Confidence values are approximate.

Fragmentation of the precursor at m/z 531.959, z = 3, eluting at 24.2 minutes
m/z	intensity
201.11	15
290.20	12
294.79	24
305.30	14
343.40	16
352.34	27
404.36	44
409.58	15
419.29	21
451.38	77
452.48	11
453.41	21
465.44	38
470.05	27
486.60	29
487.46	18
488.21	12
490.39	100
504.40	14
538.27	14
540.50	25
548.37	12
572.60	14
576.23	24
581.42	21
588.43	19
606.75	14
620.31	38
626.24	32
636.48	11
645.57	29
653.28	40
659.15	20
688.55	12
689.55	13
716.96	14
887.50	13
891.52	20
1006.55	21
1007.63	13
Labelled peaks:
451.38,y1
404.36,b1
352.34,y3^2
294.79,y2^2
576.23,b3
453.41,y5^2
1006.55,b7
891.52,b6
588.43,y2
572.60,b8^2
538.27,y7^2
689.55,b4
1007.63,b7 13C
887.50,y5-H2O
548.37,a3
452.48,y1 13C
Rank 1: [iTRAQ8plex]-VDGLSDDHK[iTRAQ8plex], 0.99
PTMs: an iTRAQ 8-plex tag on the N-terminus and an iTRAQ 8-plex tag on K9 | Molecular formula: C54[13C]14H112N18[15N]2O23 | Monoisotopic mass: 1592.8620 Da | Explained intensity: 38% | Cleavages seen: 7 of 8 | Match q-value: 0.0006 | Order not fixed by the main ion series: S5-D6

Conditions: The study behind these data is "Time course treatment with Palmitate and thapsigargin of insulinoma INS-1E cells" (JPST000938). Sample origin: Rattus rattus. The sample: material: INS-1E insulinoma cells; strain: INS-1E. The protease here was trypsin. Mass spectrometer: LTQ Orbitrap Velos. Fragmentation method: CID. Low-resolution MS/MS; allow 0.5 m/z on fragment masses.